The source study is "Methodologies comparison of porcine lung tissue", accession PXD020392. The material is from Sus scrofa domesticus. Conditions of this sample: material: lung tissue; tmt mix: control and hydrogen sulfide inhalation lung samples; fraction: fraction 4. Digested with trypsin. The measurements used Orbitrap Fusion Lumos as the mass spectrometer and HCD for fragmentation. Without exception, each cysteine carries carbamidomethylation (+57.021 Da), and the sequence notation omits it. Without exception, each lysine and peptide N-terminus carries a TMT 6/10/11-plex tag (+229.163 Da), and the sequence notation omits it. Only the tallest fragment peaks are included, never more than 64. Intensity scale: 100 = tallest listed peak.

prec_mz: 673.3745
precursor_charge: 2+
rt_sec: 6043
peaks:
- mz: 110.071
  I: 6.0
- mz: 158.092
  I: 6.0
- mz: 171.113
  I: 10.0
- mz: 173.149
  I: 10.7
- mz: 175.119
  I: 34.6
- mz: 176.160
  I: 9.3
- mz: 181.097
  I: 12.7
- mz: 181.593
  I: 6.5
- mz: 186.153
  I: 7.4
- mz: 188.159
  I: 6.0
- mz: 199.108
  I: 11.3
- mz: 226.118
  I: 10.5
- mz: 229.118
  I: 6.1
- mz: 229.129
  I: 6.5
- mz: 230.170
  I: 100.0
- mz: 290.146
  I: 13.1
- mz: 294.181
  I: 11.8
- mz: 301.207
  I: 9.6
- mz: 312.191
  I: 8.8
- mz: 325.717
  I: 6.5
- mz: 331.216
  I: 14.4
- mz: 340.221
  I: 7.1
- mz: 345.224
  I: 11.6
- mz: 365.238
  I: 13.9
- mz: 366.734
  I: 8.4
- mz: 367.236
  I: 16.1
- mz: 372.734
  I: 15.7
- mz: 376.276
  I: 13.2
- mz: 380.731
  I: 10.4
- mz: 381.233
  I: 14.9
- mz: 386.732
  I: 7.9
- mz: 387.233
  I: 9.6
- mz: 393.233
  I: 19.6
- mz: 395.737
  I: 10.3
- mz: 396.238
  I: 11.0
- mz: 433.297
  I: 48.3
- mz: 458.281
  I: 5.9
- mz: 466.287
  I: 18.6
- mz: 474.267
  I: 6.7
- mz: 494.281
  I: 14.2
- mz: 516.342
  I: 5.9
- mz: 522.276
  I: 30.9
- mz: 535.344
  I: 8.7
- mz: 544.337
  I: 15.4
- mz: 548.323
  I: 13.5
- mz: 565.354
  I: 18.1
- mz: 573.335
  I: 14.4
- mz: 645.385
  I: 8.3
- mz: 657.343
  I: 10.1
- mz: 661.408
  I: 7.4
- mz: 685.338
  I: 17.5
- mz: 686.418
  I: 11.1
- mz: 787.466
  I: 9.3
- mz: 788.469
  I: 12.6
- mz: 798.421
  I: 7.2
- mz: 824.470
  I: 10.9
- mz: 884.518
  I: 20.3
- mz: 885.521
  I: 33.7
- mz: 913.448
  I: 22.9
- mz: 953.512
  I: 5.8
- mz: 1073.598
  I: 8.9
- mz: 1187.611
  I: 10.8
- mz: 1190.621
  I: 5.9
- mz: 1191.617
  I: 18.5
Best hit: YEYLDGK, 99%
Mods: only the fixed ones | Elemental formula: C57[13C]8H98N10[15N]2O18 | Precursor error: +1.0 ppm | Share of listed intensity explained: 37% | Bond coverage: 6 of 6 | Measured neutral mass: 1344.734 Da | Stretches of unproven order: none
Matched peaks:
* 230.170 = tag ion
* 433.297 = y2
* 522.276 = b2
* 913.448 = b5
* 393.233 = b1
* 685.338 = b3
* 494.281 = a2
* 365.238 = a1
* 548.323 = y3
* 376.276 = y1
* 824.470 = y5
* 657.343 = a3
* 661.408 = y4
* 798.421 = b4
* 953.512 = y6